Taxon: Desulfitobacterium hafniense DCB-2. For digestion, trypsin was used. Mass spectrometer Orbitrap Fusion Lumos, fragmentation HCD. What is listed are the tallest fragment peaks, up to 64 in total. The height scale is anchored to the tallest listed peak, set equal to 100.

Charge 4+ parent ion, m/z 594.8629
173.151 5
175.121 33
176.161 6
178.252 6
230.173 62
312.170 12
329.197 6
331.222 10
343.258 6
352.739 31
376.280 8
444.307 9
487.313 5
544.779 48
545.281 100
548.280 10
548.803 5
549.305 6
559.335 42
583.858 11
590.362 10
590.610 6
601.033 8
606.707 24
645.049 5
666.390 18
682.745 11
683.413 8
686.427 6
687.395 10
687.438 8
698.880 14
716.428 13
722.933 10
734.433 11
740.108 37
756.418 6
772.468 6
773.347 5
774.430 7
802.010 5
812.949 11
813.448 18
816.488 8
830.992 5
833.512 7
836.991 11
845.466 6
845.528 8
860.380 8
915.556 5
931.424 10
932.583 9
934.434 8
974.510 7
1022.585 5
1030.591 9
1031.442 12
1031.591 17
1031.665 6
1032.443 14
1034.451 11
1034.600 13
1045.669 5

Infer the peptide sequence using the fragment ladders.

Converting the precursor at m/z 594.8629 (4+) to neutral mass gives 2375.422 Da.

y series | from C-terminus | start H2O + H+ (19.018):
y1 175.121: +156.103 = R
y 833.512: +658.391 = an unassigned stretch
y 932.583: +99.071 = V
y 1045.669: +113.086 = L/I
MH+ - last y ion: 1330.76 = an unassigned stretch

b fragments, read from the N-terminus, starting with one proton (1.007):
b1 331.222: +330.215 = T with the terminal +229.16
b2 444.307: +113.085 = L/I
b3 559.335: +115.028 = D
b4 687.395: +128.060 = Q
b5 774.430: +87.035 = S
b6 845.466: +71.036 = A
b7 974.510: +129.044 = E

The complement of y 1045.669 lies 357.26 from b 974.510: K(+229.16)

What the steps support is (tmt)-TLDQSAEK(tmt)LV[gap 658.391]R; they leave the rest open. Leu and Ile weigh the same, so both are written L.

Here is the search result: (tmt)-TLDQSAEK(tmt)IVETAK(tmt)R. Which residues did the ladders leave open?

ETAK(tmt) accounts for the 658.391 gap (calc. 658.385).
Total: 2375.399 Da calculated, 2375.422 Da from the precursor.

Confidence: confident
Peaks accounted for: 175.12 [y1], 352.74 [y4²⁺], 833.51 [y5], 932.58 [y6], 1045.67 [y7], 802.01 [y10²⁺], 845.53 [y11²⁺], 606.71 [y12³⁺], 645.05 [y13³⁺], 682.75 [y14³⁺], 331.22 [b1], 444.31 [b2], 559.34 [b3], 687.40 [b4], 774.43 [b5], 845.47 [b6], 974.51 [b7], 666.39 [b8²⁺], 722.93 [b9²⁺], 772.47 [b10²⁺], 836.99 [b11²⁺], 687.44 [y4-NH3], 816.49 [y5-NH3], 915.56 [y6-NH3], 756.42 [b5-H2O], 590.36 [precursor-H2O⁴⁺], 590.61 [precursor-NH3⁴⁺], 230.17 [cleaved tag]